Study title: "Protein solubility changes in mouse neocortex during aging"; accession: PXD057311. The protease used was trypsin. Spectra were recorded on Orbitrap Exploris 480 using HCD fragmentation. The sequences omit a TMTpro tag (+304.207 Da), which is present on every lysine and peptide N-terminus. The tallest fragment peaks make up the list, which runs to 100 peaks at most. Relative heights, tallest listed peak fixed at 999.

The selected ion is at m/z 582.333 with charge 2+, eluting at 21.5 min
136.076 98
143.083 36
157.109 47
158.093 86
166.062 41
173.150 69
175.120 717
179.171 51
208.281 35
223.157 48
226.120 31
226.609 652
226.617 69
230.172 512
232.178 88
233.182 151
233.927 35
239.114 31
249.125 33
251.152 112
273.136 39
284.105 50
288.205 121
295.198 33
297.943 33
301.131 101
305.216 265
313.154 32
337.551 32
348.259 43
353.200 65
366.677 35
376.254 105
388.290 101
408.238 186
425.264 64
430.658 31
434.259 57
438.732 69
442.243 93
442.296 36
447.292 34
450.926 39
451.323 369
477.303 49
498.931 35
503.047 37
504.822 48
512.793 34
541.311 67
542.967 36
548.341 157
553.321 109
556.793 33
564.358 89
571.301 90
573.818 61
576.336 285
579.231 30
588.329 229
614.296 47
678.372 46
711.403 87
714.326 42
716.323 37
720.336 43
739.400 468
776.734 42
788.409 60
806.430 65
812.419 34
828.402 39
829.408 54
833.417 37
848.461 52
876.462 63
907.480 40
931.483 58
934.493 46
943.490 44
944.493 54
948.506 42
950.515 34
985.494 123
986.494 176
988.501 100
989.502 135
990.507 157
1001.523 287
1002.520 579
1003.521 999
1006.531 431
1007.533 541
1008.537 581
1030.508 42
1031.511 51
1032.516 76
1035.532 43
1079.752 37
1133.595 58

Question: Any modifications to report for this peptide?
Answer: No.

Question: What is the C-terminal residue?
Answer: R = arginine.

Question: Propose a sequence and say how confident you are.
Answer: AAEYHLR
Estimated probability: 99%
Next best: none

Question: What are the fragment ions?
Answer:
| m/z | ion |
|---|---|
| 136.076 | Imm-Y |
| 157.109 | y1-H2O |
| 158.093 | y1-NH3 |
| 175.120 | y1 |
| 288.205 | y2 |
| 305.216 | intact tag |
| 348.259 | a1 |
| 376.254 | b1 |
| 408.238 | y3-NH3 |
| 425.264 | y3 |
| 438.732 | b5²⁺ |
| 447.292 | b2 |
| 548.341 | a3 |
| 571.301 | y4-NH3 |
| 573.818 | p-NH3²⁺ |
| 576.336 | b3 |
| 588.329 | y4 |
| 711.403 | a4 |
| 739.400 | b4 |
| 788.409 | y6 |
| 848.461 | a5 |
| 876.462 | b5 |

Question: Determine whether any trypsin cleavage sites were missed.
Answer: None were missed.

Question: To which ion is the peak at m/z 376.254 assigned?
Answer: You are looking at b1 at m/z 376.254, which corresponds to the first residue (A), charge 1+.

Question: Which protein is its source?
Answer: G-protein-signaling modulator 1 (Gpsm1, Q6IR34), residues 305 to 311.